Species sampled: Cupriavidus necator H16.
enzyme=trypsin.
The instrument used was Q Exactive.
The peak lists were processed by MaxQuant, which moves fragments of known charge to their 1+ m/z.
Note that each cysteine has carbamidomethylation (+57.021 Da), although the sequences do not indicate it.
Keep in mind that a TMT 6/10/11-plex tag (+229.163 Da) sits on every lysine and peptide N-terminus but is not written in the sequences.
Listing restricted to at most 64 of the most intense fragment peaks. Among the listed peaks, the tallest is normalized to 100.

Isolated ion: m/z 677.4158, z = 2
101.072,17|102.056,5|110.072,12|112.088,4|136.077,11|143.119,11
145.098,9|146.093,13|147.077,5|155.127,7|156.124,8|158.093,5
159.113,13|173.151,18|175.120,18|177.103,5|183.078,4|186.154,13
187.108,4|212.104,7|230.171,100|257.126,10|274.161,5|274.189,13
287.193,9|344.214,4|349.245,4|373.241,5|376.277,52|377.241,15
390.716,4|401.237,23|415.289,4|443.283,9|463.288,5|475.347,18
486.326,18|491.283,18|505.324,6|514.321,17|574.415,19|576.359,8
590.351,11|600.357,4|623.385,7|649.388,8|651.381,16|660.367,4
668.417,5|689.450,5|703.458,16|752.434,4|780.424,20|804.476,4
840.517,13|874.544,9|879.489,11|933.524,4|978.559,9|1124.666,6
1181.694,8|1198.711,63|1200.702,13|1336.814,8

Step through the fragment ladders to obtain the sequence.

At charge 2+, a precursor m/z of 677.4158 gives a neutral mass of 1352.817 Da.

Start at 19.018 (water plus a proton) and follow the y series from the C-terminus:
y1 376.277: +357.259 = K(+229.16)
y2 475.347: +99.070 = V
y3 574.415: +99.068 = V
y4 703.458: +129.043 = E
y5 840.517: +137.059 = H
From the final y ion to the full peptide (MH+): 513.31 = possibly F + H, or Q + R, after taking off the terminal +229.16 (order not shown)

From the N-terminus, the b series, with one proton (1.007) as its origin:
b1 287.193: +286.186 = G with the terminal +229.16
b2 401.237: +114.044 = N
b3 514.321: +113.084 = L/I
b4 651.381: +137.060 = H
b5 780.424: +129.043 = E
b6 879.489: +99.065 = V
b7 978.559: +99.070 = V
Final b -> MH+ less water: 357.25 = K(+229.16)

Answer: the peptide is GNLHEVVK, with calculated mass 1352.818 Da. These steps cannot tell L from I.

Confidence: high
Peak identities:
376.277 → y1
475.347 → y2
574.415 → y3
703.458 → y4
840.517 → y5
287.193 → b1
401.237 → b2
514.321 → b3
651.381 → b4
780.424 → b5
390.716 → b5^2
879.489 → b6
978.559 → b7
373.241 → a2
486.326 → a3
623.385 → a4
752.434 → a5
668.417 → precursor-18^2
102.056 → Imm-E
110.072 → Imm-H
230.171 → intact tag